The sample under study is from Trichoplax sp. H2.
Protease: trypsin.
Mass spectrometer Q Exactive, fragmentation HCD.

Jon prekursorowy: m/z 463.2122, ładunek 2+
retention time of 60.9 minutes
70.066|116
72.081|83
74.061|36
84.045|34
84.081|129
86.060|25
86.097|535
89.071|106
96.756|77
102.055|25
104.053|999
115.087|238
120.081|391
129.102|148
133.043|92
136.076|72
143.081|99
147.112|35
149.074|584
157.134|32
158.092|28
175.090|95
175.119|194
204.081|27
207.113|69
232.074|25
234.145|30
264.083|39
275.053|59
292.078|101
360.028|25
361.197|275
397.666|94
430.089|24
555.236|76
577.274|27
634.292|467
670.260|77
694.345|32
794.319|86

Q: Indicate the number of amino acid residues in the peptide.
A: The peptide has 8 residues.

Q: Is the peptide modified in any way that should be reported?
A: Reportable modification: yes; carbamidomethylation on C5.

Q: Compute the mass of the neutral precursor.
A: 924.410 Da, from (m/z − 1.00728) × 2.

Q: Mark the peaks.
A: 175.119 = y1; 555.236 = y4; 670.260 = y5; 143.081 = b2; 158.092 = y1-NH3; 115.087 = a2; 86.097 = immonium L/I; 133.043 = immonium C(cam); 136.076 = immonium Y

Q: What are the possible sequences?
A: AALDC[+57.0215]GYR - probable

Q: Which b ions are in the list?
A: b2.